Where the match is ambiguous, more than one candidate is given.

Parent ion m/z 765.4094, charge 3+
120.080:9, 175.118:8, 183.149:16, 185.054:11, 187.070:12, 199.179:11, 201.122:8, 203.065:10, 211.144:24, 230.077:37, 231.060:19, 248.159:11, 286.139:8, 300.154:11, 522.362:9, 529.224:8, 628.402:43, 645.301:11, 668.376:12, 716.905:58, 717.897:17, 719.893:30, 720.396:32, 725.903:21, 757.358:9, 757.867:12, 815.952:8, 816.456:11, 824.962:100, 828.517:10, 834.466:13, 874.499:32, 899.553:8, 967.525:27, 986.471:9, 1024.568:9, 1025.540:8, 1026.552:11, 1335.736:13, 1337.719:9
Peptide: DNLGEVPLTPTEEASLPLAVTK - 90%
Modified residues: none
Formula: C101H168N24O36
Calculated mass: 2293.2053 Da
Share of listed intensity explained: 60%
Backbone bonds with an ion: 6 of 21
Explained peaks:
120.080:9 <?>, 175.118:8 <?>, 183.149:16 <internal-PL-CO>, 185.054:11 <?>, 187.070:12 <internal-GE>, 199.179:11 <?>, 201.122:8 <y4-NH3 2+>, 203.065:10 <?>, 211.144:24 <internal-PL>, 230.077:37 <b2>, 231.060:19 <?>, 248.159:11 <y2>, 286.139:8 <internal-GEV>, 300.154:11 <internal-LGE>, 522.362:9 <?>, 529.224:8 <b5>, 628.402:43 <y6>, 645.301:11 <?>, 668.376:12 <?>, 716.905:58 <?>, 717.897:17 <?>, 719.893:30 <y14-H2O 2+>, 720.396:32 <y14-H2O 2+ isotope>, 725.903:21 <?>, 757.358:9 <?>, 757.867:12 <?>, 815.952:8 <?>, 816.456:11 <?>, 824.962:100 <y16-H2O 2+>, 828.517:10 <y8>, 834.466:13 <?>, 874.499:32 <y17-H2O 2+>, 899.553:8 <y9>, 967.525:27 <y19-H2O 2+>, 986.471:9 <?>, 1024.568:9 <y20-NH3 2+>, 1025.540:8 <?>, 1026.552:11 <?>, 1335.736:13 <?>, 1337.719:9 <y13-H2O>

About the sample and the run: Conditions of this sample: run type: standard. Fragmentation = HCD. Material: synthetic peptides.